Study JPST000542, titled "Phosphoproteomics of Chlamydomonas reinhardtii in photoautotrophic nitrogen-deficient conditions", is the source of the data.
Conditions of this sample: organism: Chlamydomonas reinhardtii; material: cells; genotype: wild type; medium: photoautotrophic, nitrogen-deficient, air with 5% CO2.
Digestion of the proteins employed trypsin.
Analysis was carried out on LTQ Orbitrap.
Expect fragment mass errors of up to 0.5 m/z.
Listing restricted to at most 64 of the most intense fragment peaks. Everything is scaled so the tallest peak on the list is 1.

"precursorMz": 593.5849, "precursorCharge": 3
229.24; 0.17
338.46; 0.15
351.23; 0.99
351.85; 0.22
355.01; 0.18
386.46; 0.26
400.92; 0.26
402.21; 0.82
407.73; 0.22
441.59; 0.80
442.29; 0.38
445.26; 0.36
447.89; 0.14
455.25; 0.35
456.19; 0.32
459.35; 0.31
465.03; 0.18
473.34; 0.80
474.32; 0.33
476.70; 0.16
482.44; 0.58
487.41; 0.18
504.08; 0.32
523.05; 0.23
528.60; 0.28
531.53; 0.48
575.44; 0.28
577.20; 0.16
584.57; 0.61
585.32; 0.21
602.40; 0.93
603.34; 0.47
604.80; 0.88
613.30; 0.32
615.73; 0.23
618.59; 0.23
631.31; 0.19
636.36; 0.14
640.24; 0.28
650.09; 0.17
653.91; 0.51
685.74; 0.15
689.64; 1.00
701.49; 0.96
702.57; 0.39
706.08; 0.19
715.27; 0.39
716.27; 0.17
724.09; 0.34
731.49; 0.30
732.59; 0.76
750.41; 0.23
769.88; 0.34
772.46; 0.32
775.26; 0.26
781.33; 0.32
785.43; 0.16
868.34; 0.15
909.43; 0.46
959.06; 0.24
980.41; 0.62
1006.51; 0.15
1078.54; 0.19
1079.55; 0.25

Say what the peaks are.
y4 = 402.21 | y5 = 473.34 | y6 = 602.40 | y7 = 701.49 | y7^2 = 351.23 | y8 = 772.46 | y13^2 = 685.74 | b8^2 = 447.89 | b9^2 = 504.08 | b10 = 1078.54 | b12^2 = 653.91 | b13^2 = 689.64 | b15^2 = 781.33 | b9-H3PO4 = 909.43 | b9-H3PO4^2 = 455.25 | b10-H3PO4 = 980.41 | b11-H3PO4 = 1079.55 | b12-H3PO4^2 = 604.80 | b13-H3PO4^2 = 640.24 | b15-H3PO4^2 or b14^2 = 732.59 | y5+i = 474.32 | y6+i = 603.34 | y7+i = 702.57

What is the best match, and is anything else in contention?
S[+79.9663]LAGS[+79.9663]M[+15.9949]GNLAVEASPAK, probability 0.99

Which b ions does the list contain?
b8, b9, b10, b12, b13 and b15.

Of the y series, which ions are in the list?
y4, y5, y6, y7, y8 and y13.

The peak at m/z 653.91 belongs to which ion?
The annotation at m/z 653.91 is b12^2, which stands for the first 12 residues (SLAGSMGNLAVE), charge 2+.

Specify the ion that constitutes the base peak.
The peak at m/z 689.64 comes from b13^2, that is, the first 13 residues (SLAGSMGNLAVEA), charge 2+.